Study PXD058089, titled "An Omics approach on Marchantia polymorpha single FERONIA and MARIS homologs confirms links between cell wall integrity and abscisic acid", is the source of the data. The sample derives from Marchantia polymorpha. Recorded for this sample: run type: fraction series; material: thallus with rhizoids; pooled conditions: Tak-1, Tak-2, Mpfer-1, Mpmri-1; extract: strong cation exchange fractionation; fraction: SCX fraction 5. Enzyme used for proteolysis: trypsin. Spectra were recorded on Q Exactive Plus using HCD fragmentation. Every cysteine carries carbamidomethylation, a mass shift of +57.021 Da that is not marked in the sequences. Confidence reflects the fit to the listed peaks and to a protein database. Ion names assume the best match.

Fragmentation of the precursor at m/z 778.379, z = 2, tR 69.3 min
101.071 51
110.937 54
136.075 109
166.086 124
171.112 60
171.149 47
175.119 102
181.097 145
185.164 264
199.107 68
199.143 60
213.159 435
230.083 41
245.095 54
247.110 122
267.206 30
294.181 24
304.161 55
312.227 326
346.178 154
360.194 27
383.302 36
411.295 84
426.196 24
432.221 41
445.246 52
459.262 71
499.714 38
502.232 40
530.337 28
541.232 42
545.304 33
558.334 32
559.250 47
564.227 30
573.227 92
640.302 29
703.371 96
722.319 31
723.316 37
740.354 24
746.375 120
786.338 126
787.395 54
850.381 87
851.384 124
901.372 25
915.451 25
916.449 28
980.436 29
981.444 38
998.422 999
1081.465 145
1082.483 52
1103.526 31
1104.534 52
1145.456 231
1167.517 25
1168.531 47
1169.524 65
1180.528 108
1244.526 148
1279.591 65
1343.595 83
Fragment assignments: 175.12 is y1 +R; 304.16 is y2 +E; 786.34 is y6; 901.37 is y7 +D; 998.42 is y8 +P; 499.71 is y8 2+; 1145.46 is y9 +M[Oxidation]; 573.23 is y9 2+; 1244.53 is y10 +V; 1343.60 is y11 +V; 213.16 is b2 +VI; 312.23 is b3 +V; 411.30 is b4 +V; 558.33 is b5 +M[Oxidation]; 1081.47 is y9-CH4SO; 541.23 is y9-CH4SO 2+; 564.23 is y9-H2O 2+; 1180.53 is y10-CH4SO; 1279.59 is y11-CH4SO; 185.16 is a2; 383.30 is a4; 530.34 is a5; 746.38 is prec-CH4SO 2+; 171.15 is int VV-CO; 199.14 is int VV; 245.10 is int M[Oxidation]P; 247.11 is int VM[Oxidation]; 346.18 is int VVM[Oxidation]; 459.26 is int IVVM[Oxidation]; 136.08 is imm(Y)
Assignment: VIVVM[Oxidation]PDTYSMER (confidence 99%)
Modifications: oxidation on M5; Chemical formula: C67H110N16O22S2; Monoisotopic mass: 1554.7422 Da; Matched intensity: 71%; Backbone bonds with an ion: 8 of 12; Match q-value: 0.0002; Protein: Cysteine synthase (AXG93_1200s1410, A0A176WJR5); Residues: 131-143; Residues whose order the peaks leave open: V1-I2, T8-M11